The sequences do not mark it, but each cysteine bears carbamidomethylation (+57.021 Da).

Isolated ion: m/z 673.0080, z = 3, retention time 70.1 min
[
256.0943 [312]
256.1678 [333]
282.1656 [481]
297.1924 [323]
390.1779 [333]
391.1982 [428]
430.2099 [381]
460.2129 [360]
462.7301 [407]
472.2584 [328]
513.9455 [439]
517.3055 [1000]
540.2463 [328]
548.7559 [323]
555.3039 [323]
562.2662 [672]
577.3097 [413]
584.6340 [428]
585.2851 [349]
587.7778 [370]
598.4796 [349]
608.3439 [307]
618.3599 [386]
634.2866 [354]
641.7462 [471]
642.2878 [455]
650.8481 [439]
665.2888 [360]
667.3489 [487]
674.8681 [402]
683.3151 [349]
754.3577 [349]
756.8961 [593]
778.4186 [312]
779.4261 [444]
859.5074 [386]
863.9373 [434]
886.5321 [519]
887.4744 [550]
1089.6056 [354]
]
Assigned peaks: y5 at 517.3055; y7 +NF at 778.4186; b3 +LAA at 256.1678; b7 at 754.3577; b9++ +IG at 462.7301
Candidates, best first:
1. LAATHMEIGTDVNFGALTR, probability 90%
Chemical formula: C87H141N25O28S; Monoisotopic mass: 2016.0099 Da; Precursor error: -3.8 ppm; Intensity explained: 14%; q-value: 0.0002; Protein match: Probable malate:quinone oxidoreductase (mqo, A5FGX2); Protein positions: 173-191; Neutral mass: 2016.002 Da

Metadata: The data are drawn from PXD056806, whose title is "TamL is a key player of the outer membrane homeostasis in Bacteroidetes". Source species: Flavobacterium johnsoniae. Recorded for this sample: medium: CYE medium. Peptides were produced with trypsin as the protease. Analysis was carried out on timsTOF Pro.